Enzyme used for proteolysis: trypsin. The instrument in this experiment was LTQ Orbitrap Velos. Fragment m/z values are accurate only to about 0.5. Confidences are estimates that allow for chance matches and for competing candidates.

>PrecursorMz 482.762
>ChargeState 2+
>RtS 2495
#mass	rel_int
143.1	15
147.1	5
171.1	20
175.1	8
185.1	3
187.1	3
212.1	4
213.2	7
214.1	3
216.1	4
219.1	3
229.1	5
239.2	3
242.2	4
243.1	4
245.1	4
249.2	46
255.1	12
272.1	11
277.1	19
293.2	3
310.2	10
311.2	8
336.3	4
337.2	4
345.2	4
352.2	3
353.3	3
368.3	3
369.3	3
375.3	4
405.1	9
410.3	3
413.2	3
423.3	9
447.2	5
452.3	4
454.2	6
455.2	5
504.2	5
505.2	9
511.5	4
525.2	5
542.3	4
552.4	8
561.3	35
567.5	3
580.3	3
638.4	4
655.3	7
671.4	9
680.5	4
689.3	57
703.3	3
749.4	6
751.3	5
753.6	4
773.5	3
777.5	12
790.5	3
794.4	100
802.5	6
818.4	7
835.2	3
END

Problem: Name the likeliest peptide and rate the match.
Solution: AVNQEIYK (prob. 99%)

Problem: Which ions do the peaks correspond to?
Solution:
143.1 → a2
147.1 → y1
171.1 → b2
277.1 → y4++
293.2 → y2-NH3
310.2 → y2
413.2 → b4
423.3 → y3
525.2 → b5-NH3
542.3 → b5
552.4 → y4
655.3 → b6
794.4 → y6
818.4 → b7

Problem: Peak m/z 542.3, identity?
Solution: It is b5 at m/z 542.3: the first 5 residues (AVNQE), charge 1+.

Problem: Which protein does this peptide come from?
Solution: Uncharacterized protein (CGC21_7605, A0A3Q8IQ29), residues 120 to 127; number of other genes with the same peptide: 1.

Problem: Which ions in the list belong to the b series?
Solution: b2, b4, b5, b6 and b7.